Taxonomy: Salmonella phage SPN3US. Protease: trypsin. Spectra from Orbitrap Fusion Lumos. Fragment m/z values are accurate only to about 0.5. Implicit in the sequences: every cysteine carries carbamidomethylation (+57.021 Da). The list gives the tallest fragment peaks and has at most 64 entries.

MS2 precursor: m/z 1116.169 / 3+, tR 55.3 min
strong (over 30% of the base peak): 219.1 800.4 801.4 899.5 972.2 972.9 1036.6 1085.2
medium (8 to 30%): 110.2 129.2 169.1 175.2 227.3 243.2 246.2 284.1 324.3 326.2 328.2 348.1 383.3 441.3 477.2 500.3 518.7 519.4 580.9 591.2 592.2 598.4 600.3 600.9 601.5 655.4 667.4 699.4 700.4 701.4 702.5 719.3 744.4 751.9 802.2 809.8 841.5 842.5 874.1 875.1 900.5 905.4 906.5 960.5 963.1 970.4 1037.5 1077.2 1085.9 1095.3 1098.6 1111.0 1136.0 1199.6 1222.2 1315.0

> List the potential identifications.
M[Oxidation]AEENKWTATPEPVEDTSDYHVTTSQHAR
Certainty: 0.99

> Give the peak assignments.
110.2: immonium H
175.2: y1
219.1: b2
246.2: y2
348.1: b3
383.3: y3
477.2: b4
591.2: b5
598.4: y5
699.4: y6
700.4: y6 isotope
701.4: y12(2+) or b6-H2O
719.3: b6
800.4: y7
801.4: y7 isotope
874.1: y15(2+)
899.5: y8
900.5: y8 isotope
905.4: b7
906.5: b7 isotope
963.1: y17-H2O(2+)
972.2: y17(2+)
1036.6: y9 or y18(2+)
1085.2: y19(2+)
1199.6: y10